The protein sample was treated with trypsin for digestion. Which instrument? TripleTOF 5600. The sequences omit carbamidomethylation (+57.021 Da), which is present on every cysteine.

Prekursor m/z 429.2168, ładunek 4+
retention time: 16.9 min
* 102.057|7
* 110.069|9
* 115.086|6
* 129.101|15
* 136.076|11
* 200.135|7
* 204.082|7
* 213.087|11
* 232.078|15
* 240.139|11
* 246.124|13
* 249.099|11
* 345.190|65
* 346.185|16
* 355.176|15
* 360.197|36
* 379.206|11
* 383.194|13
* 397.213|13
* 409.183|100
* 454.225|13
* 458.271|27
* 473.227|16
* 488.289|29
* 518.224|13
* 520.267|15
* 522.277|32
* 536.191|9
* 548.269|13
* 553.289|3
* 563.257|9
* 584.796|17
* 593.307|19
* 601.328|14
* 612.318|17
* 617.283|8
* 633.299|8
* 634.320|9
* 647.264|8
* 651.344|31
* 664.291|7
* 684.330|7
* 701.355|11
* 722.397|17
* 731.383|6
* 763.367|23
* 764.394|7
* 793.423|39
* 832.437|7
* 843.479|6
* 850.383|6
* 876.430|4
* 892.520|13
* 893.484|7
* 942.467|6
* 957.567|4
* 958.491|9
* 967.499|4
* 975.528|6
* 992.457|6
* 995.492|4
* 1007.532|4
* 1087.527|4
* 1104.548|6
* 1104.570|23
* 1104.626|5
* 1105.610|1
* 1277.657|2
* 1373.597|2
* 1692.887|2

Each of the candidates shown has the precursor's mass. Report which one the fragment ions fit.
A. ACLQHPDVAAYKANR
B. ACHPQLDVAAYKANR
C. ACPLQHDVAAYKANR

Candidate A. Matched b and y ions stand at 12 for A, 10 for B and 10 for C.

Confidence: secure, 99%
Interpreted peaks: y3 360.197, y4 488.289, y5 651.344, y6 722.397, y7 793.423, y7++ 397.213, y9 1007.532, y10 1104.570, y14+++ 548.269, b2 232.078, b4 473.227, b9 992.457, y5-NH3 634.320, y10-NH3 1087.527, y11-H2O++ 612.318, a2 204.082, internal LQH 379.206, internal PDVAA 454.225, immonium H 110.069, immonium Y 136.076